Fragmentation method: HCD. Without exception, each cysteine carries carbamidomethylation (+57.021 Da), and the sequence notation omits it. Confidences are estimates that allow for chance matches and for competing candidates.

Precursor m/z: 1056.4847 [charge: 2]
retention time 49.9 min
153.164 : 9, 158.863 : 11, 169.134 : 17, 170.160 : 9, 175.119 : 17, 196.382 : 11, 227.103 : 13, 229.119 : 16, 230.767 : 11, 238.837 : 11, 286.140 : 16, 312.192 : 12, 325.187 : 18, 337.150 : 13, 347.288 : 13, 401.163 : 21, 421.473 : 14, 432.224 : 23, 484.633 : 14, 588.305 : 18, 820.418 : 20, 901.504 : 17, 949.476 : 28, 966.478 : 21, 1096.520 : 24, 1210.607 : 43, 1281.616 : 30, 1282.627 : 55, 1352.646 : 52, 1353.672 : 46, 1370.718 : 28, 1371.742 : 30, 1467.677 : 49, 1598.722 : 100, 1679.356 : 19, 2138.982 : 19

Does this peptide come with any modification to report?
No, nothing to report.

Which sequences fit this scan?
  VEDGIMDAANFEQFLQER (prob. 0.99)

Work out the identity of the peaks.
y1 175.119
b2 229.119
internal DGI 286.140
b4 401.163
y3 432.224
y6 820.418
y7 949.476
y8 1096.520
y9 1210.607
y10 1281.616
y11 1352.646
y12 1467.677
y13 1598.722